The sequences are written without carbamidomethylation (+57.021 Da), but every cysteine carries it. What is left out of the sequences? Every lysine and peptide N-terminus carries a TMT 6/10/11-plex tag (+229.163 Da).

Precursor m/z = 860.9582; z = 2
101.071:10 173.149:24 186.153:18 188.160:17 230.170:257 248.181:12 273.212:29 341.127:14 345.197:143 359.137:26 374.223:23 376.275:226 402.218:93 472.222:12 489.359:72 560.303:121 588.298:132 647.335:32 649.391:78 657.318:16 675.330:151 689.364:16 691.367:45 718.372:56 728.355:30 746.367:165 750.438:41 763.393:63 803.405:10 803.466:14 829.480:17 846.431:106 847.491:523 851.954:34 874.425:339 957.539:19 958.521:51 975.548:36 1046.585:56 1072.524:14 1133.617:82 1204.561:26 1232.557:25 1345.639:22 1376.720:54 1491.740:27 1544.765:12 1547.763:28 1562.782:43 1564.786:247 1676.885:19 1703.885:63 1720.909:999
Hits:
- DGWSAQPTCIK: 99%
Mods: only the fixed ones | Formula: C70[13C]8H123N17[15N]2O22S | Precursor mass error: -0.1 ppm | Backbone bonds with an ion: 10 of 10 | Species: Homo sapiens | Neutral mass: 1719.902 Da
What each peak is: 101.07 (Q immonium) | 230.17 (whole tag) | 341.13 (internal PTC-H2O) | 345.20 (b1) | 359.14 (internal PTC) | 374.22 (a2) | 376.28 (y1) | 402.22 (b2) | 472.22 (internal PTCI) | 489.36 (y2) | 560.30 (a3) | 588.30 (b3) | 647.34 (a4) | 649.39 (y3) | 657.32 (b4-H2O) | 675.33 (b4) | 718.37 (a5) | 728.36 (b5-H2O) | 746.37 (b5) | 750.44 (y4) | 829.48 (y5-H2O) | 846.43 (a6) | 847.49 (y5) | 851.95 (parent-H2O²⁺) | 874.43 (b6) | 957.54 (y6-H2O) | 958.52 (y6-NH3) | 975.55 (y6) | 1046.59 (y7) | 1072.52 (b8) | 1133.62 (y8) | 1204.56 (a9) | 1232.56 (b9) | 1345.64 (b10) | 1376.72 (y10) | 1720.91 (parent)

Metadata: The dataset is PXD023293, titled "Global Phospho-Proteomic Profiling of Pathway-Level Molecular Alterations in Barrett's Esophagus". Sample origin: Homo sapiens. Pilot study mapping proteome and phosphoproteome changes in Barrett's esophagus lesions versus paired adjacent normal squamous tissue and biopsies from non-Barrett's patients. Two cohorts of ten biopsies each (discovery, deeply fractionated; validation, shallow) were TMT-multiplexed, with phosphopeptide enrichment. Conditions of this sample: material: esophageal biopsy; multiplexed: Barrett's esophagus, paired adjacent normal and non-Barrett's control biopsies. Peptides were generated by digestion with trypsin. MS instrument: Q Exactive HF-X. Multiply charged fragments may be listed at their singly charged m/z, since the data were charge-deconvoluted.